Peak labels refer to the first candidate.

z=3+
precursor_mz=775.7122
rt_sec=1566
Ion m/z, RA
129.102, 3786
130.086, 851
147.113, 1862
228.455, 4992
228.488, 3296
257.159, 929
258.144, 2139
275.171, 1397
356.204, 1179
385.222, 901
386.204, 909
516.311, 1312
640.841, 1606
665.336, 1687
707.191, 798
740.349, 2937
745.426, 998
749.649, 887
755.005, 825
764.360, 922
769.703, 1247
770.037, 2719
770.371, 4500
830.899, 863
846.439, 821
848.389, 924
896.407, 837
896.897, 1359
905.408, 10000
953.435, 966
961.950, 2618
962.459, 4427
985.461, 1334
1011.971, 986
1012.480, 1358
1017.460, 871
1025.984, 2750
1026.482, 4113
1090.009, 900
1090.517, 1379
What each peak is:
  129.10 y1-H2O
  130.09 y1-NH3
  147.11 y1
  257.16 y2-H2O
  258.14 y2-NH3
  275.17 y2
  356.20 b3
  385.22 y3-H2O
  386.20 y3-NH3
  516.31 y4
  665.34 b6
  740.35 b15++
  769.70 prec-H2O+++
  770.04 prec-NH3+++
  770.37 prec-NH3+++ 13C
  830.90 y16++
  846.44 y7
  896.41 b18-H2O++
  896.90 b18-NH3++
  905.41 b18++
  953.44 b19-NH3++
  961.95 b19++
  962.46 b19++ 13C
  985.46 y19++
  1017.46 b20-NH3++
  1025.98 b20++
  1026.48 b20++ 13C
  1090.01 b21++
  1090.52 b21++ 13C
Plausible peptides:
- QARPPDASAARGGEDTNDLQQK | 0.90
Mods: none | Precursor error: +1.8 ppm | Matched intensity: 78% | Cleavages seen: 7 of 21 | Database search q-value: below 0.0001 | Protein's organism: Homo sapiens

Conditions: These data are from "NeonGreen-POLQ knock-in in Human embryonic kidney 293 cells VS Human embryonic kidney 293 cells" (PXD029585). Source organism: Homo sapiens. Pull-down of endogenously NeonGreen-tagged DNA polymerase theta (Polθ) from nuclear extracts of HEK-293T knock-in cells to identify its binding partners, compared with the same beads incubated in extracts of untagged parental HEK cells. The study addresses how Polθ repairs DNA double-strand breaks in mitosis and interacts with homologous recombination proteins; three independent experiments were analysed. Experimental condition: strain: HEK-293T; material: nuclear extract; extract: mNeonGreen-Trap immunoprecipitation. For digestion, trypsin was used. Measured on Orbitrap Exploris 480 (HCD).